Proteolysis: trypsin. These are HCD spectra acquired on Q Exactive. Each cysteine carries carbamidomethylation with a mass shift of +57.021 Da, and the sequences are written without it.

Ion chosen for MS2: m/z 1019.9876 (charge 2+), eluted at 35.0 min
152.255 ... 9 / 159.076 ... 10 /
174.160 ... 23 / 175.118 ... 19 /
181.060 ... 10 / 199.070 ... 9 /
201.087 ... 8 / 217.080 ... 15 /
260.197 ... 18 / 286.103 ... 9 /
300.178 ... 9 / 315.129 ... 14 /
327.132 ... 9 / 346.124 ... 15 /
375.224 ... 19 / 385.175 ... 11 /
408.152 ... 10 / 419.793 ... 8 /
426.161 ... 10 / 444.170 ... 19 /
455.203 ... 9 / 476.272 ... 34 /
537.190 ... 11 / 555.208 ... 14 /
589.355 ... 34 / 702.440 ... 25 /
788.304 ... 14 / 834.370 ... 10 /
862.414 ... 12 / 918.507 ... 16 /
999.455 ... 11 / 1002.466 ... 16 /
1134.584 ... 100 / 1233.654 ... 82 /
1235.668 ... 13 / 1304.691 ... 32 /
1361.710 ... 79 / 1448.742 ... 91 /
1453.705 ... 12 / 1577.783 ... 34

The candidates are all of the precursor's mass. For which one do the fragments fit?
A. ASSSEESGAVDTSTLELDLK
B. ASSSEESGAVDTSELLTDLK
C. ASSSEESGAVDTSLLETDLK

Option B, ASSSEESGAVDTSELLTDLK. Matched b and y ions stand at 10 for A, 13 for B and 11 for C.

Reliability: 0.99
Fragment ions:
159.076 b2
199.070 internal SE-H2O
217.080 internal SE
260.197 y2
315.129 b4-H2O
346.124 internal SEE
375.224 y3
444.170 b5-H2O
476.272 y4
589.355 y5
702.440 y6
788.304 b9-H2O
918.507 y8
1134.584 y10
1233.654 y11
1304.691 y12
1361.710 y13
1448.742 y14
1577.783 y15